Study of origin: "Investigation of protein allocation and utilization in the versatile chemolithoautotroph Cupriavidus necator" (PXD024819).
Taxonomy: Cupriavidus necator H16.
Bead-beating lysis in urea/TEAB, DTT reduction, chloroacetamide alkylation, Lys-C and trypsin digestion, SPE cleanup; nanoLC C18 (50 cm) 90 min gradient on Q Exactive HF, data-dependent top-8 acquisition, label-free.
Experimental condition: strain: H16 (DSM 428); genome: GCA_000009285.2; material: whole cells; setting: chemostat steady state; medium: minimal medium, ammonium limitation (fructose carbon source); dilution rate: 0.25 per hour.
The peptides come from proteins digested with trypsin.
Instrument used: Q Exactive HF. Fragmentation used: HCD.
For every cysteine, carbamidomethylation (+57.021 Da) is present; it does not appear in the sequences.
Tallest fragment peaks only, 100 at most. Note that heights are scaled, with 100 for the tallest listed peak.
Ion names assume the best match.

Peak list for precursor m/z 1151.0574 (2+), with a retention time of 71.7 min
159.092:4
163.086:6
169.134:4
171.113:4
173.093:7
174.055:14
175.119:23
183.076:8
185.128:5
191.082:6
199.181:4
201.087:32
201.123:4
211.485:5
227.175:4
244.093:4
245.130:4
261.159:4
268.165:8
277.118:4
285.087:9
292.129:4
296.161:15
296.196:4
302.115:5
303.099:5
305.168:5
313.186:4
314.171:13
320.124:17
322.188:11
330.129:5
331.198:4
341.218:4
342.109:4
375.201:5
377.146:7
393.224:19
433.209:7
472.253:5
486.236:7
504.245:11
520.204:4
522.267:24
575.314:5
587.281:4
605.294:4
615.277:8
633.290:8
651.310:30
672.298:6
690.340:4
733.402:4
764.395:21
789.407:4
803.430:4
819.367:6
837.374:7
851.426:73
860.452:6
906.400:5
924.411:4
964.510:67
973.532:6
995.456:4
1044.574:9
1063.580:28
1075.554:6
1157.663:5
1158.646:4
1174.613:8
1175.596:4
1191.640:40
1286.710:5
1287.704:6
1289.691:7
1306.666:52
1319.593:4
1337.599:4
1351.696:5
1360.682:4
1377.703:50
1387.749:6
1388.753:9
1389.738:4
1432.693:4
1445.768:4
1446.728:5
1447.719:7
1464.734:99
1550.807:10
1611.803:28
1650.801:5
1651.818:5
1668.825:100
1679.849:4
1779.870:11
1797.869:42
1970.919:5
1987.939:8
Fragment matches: 175.119 y1; 322.188 y2; 393.224 y3; 522.267 y4; 651.310 y5; 764.395 y6; 851.426 y7; 964.510 y8; 1063.580 y9; 1191.640 y10; 1306.666 y11; 1377.703 y12; 1464.734 y13; 1611.803 y14; 1668.825 y15; 1797.869 y16; 1987.939 y17; 201.087 b2; 314.171 b3; 504.245 b4; 633.290 b5; 837.374 b7; 924.411 b8; 995.456 b9; 1337.599 b12; 1650.801 b15; 1174.613 y10-NH3; 1360.682 y12-NH3; 1446.728 y13-H2O; 1447.719 y13-NH3; 1970.919 y17-NH3; 183.076 b2-H2O; 296.161 b3-H2O; 486.236 b4-H2O; 615.277 b5-H2O; 672.298 b6-H2O; 819.367 b7-H2O; 906.400 b8-H2O; 1319.593 b12-H2O; 173.093 a2; 605.294 a5; 185.128 int. AL; 201.123 int. LS; 244.093 int. DQ; 292.129 int. GFS; 302.115 int. W[Trp->Kynurenin]E-H2O; 320.124 int. W[Trp->Kynurenin]E; 330.129 int. EEA; 341.218 int. QVL; 375.201 int. ALW[Trp->Kynurenin]; 377.146 int. W[Trp->Kynurenin]EG; 433.209 int. LW[Trp->Kynurenin]E; 159.092 immonium W; 1651.818 b15 iso1
Top hit: EALW[Trp->Kynurenin]EGFSADQVLSLEEAFR
Match probability: 90%
Modified residues: oxidation to kynurenine on W4; Formula: C103H153N25O35; Mass error: +1.8 ppm; Cleavages seen: 18 of 19; Species: Cupriavidus necator